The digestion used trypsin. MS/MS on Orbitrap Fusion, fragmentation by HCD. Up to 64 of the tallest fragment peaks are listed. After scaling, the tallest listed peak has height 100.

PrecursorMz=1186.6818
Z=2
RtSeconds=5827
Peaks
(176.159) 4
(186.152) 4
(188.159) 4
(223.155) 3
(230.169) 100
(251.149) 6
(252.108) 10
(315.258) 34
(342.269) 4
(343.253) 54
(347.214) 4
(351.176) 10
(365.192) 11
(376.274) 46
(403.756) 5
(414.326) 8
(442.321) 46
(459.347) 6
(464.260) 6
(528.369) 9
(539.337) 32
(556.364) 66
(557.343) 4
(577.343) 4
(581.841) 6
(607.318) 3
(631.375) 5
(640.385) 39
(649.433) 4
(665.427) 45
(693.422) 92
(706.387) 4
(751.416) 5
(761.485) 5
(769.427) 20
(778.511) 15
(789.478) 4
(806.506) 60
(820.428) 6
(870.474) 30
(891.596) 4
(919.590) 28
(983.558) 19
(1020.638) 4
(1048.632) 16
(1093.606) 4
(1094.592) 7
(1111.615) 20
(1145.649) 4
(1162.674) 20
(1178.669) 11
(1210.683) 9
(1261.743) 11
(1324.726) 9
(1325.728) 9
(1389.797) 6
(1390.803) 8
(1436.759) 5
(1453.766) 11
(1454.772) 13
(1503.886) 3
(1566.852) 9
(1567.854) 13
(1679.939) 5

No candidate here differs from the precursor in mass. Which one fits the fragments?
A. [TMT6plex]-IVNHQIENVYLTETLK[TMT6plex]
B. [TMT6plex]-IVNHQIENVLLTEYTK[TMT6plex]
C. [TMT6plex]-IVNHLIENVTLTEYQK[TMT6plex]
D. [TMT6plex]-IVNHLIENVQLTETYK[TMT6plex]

Select D ([TMT6plex]-IVNHLIENVQLTETYK[TMT6plex]).

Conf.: firm
Peak annotations: 223.16 is HL-CO internal; 230.17 is tag ion; 251.15 is HL internal; 252.11 is NH internal; 315.26 is a1; 343.25 is b1; 351.18 is VNH internal; 365.19 is NHL internal; 376.27 is y1; 414.33 is a2; 442.32 is b2; 464.26 is VNHL internal; 528.37 is a3; 539.34 is y2; 556.36 is b3; 581.84 is b8²⁺; 631.38 is b9²⁺; 640.39 is y3; 665.43 is a4; 693.42 is b4; 751.42 is y4-H2O; 769.43 is y4; 778.51 is a5; 789.48 is b5-NH3; 806.51 is b5; 870.47 is y5; 891.60 is a6; 919.59 is b6; 983.56 is y6; 1020.64 is a7; 1048.63 is b7; 1093.61 is y7-H2O; 1094.59 is y7-NH3; 1111.62 is y7; 1145.65 is b8-NH3; 1162.67 is b8; 1210.68 is y8; 1261.74 is b9; 1324.73 is y9; 1325.73 is y9 isotope; 1389.80 is b10; 1390.80 is b10 isotope; 1453.77 is y10; 1454.77 is y10 isotope; 1566.85 is y11; 1567.85 is y11 isotope; 1679.94 is y12